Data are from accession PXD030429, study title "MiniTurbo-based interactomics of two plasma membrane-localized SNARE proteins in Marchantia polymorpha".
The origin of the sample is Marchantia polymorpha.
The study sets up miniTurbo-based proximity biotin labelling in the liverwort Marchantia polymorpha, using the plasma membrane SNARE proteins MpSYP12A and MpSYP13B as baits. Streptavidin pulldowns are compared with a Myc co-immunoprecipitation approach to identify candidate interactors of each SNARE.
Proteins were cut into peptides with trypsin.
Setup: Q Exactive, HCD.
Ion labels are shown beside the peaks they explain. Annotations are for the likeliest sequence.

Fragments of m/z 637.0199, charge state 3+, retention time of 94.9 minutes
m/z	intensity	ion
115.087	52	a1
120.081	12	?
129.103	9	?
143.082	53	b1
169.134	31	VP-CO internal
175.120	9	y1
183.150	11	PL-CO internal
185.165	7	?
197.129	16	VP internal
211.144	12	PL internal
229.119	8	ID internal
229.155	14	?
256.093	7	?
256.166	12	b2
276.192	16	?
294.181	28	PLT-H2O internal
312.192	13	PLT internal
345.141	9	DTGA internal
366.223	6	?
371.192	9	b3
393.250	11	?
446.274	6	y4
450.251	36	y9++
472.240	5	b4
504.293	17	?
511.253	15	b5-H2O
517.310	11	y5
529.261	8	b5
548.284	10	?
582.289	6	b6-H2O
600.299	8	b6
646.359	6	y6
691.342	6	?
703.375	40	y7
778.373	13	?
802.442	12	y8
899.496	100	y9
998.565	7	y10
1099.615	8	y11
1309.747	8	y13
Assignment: (+43.01)-VIDTGAPLTVPVGEATLGR [85%]
Mods: carbamylation on the N-terminus | Elemental formula: C83H141N23O28 | Theoretical neutral mass: 1908.0316 Da | Precursor mass error: +3.3 ppm | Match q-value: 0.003 | Protein match: ATP synthase subunit beta, chloroplastic (atpB, P06284) | Position in protein: 89-107 | Measured neutral mass: 1908.038 Da